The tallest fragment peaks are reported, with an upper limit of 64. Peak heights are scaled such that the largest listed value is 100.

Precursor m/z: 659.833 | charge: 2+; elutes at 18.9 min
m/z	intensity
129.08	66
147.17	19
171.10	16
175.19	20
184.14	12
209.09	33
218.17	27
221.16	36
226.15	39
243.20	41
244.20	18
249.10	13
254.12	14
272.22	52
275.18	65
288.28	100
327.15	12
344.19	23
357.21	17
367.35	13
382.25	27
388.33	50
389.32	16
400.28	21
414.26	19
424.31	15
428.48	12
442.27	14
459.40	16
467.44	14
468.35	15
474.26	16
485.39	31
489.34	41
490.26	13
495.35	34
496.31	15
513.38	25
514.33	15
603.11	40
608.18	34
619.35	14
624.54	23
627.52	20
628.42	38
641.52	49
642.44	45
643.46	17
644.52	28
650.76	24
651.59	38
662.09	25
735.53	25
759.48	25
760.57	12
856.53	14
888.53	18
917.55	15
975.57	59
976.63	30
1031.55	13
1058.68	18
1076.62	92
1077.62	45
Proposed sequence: NKTSEDAVADLR
Est. probability: 99%
Alternative assignments: -
Chemical formula: C53H91N17O22; Explained intensity: 36%; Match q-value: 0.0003; Protein's organism: Toxoplasma gondii; Observed mass: 1317.651 Da; Order not fixed by the main ion series: A7-V8, A9-D10
Matched peaks: y1 (175.19), b2-NH3 (226.15), b2 (243.20), y2 (288.28), b3 (344.19), b4-NH3 (414.26), y4 (474.26), y11²⁺ (603.11), y6 (644.52), precursor-H2O²⁺ (650.76), y7 (759.48), y7 M+1 (760.57), y8 (888.53), y9 (975.57), y9 M+1 (976.63), b10 (1031.55), y10 (1076.62), y10 M+1 (1077.62)

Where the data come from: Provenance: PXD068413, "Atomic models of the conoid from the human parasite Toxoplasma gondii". The sample derives from Toxoplasma gondii. Protease for the digest: trypsin. Data were collected on Orbitrap Eclipse. Expect fragment mass errors of up to 0.5 m/z.